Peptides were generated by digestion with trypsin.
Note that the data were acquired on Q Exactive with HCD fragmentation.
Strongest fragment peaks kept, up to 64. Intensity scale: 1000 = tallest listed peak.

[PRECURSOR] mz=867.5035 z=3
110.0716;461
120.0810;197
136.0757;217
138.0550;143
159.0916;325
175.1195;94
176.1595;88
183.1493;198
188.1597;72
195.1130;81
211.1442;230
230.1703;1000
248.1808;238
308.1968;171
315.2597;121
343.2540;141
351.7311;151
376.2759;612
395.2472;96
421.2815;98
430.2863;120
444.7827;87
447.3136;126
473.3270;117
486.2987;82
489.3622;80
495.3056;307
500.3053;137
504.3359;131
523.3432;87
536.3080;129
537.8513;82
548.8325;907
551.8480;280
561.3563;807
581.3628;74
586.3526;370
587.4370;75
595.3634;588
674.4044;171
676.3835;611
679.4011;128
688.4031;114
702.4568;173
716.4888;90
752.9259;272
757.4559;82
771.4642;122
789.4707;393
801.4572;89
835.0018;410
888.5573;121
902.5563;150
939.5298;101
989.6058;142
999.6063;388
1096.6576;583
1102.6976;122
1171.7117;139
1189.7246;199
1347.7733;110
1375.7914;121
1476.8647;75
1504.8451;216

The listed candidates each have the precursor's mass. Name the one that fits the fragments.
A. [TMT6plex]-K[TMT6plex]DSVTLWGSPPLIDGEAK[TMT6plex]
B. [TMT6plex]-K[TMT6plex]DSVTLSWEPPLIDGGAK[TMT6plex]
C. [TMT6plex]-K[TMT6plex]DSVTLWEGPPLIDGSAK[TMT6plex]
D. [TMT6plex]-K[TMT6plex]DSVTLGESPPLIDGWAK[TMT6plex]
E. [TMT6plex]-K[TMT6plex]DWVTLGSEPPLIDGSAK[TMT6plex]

Option B: [TMT6plex]-K[TMT6plex]DSVTLSWEPPLIDGGAK[TMT6plex]. Number of matched b and y ions: 13 for A, 27 for B, 12 for C, 14 for D and 5 for E.

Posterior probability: 99%
Identified fragments:
159.09 immonium W
183.15 int(PL-CO)
195.11 int(PP)
211.14 int(PL)
230.17 cleaved tag
308.20 int(PPL)
351.73 b2^2
376.28 y1
395.25 b3^2
421.28 int(PPLI)
430.29 y2-NH3
444.78 b4^2
447.31 y2
486.30 b5-H2O^2
495.31 b5^2
500.31 y8^2
504.34 y3
536.31 int(PPLID)
548.83 y9^2
551.85 b6^2
561.36 y4
595.36 b7^2
676.38 y5
679.40 b8-H2O^2
688.40 b8^2
702.46 b2
752.93 b9^2
789.47 y6
801.46 b10^2
888.56 b4
902.56 y7
989.61 b5
999.61 y8
1096.66 y9
1102.70 b6
1171.71 b7-H2O
1189.72 b7
1375.79 b8
1504.85 b9